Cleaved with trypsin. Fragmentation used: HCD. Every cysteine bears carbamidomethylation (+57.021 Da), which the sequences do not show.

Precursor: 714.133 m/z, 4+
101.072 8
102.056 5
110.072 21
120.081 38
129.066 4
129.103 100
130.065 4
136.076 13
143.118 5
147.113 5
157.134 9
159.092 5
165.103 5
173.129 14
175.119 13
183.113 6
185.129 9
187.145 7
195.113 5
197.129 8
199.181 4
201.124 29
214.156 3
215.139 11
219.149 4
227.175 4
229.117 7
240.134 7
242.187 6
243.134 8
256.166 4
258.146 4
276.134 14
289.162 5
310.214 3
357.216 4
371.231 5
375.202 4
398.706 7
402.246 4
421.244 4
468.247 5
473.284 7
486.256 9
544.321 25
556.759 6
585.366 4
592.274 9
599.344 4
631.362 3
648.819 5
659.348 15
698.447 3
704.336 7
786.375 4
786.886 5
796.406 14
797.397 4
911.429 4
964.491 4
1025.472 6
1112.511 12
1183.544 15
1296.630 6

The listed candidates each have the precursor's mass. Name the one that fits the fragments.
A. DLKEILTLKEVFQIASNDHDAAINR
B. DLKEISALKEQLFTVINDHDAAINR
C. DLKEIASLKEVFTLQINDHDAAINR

The answer is A.

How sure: almost certain
Assignments:
imm F: 120.08
a2: 201.12
y5: 544.32
imm H: 110.07
y6: 659.35
y11: 1183.54
y7: 796.41
int FQ: 276.13
y1: 175.12
y10: 1112.51
int LT: 215.14
b4: 486.26
int IA: 185.13
int IA-CO: 157.13
y11 2+: 592.27
int LT-H2O: 197.13
imm Q: 101.07
int EI: 243.13
y7 2+: 398.71
y13-NH3 2+: 704.34
y4: 473.28
int LT-CO: 187.15
b2: 229.12
int KE-H2O: 240.13
int LK: 242.19
y9: 1025.47
y10 2+: 556.76
y12: 1296.63
imm E: 102.06
y12 2+: 648.82
y2: 289.16
int LKE: 371.23
b4-H2O: 468.25
int IL-CO: 199.18
b5: 599.34
y3: 402.25
b3: 357.22
y8: 911.43
y14 2+: 786.38
int VFQ: 375.20
int KE: 258.15
int AAI: 256.17
int IL: 227.18
y17 2+: 964.49